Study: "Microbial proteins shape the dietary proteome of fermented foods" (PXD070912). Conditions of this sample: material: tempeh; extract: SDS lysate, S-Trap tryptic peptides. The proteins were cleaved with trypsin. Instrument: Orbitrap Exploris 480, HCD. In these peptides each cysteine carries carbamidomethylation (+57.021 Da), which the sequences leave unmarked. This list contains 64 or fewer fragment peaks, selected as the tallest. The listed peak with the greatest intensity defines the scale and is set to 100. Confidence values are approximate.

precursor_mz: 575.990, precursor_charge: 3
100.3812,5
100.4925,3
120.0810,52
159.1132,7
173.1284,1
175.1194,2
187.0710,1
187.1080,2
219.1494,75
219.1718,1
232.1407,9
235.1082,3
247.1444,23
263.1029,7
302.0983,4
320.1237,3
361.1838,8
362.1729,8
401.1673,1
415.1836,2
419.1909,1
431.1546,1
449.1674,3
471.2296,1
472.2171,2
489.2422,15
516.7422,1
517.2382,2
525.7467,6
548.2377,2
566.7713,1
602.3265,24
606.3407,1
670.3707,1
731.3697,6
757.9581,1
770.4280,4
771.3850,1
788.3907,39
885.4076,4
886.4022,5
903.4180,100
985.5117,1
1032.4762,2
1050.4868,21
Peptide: SVSLQLISATKADAHGK [90%]
Elemental formula: C74H128N22O25
Monoisotopic mass: 1724.9421 Da
Matched intensity: 4%
Cleavages seen: 4 of 16
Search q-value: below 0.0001
Order not shown by the fragments: S1-V2, S3-L4, S8-K17
Assigned peaks: 159.1132: a2; 187.1080: b2; 606.3407: y12++; 670.3707: y13++; 770.4280: y15++; 985.5117: y10
Likely interfering peptide: VFDGELQEGR, charge 2, m/z 575.28; its peaks: 175.1194: y1; 232.1407: y2; 247.1444: b2; 361.1838: y3; 362.1729: b3; 419.1909: b4; 489.2422: y4; 548.2377: b5; 602.3265: y5; 731.3697: y6; 788.3907: y7; 903.4180: y8; 1050.4868: y9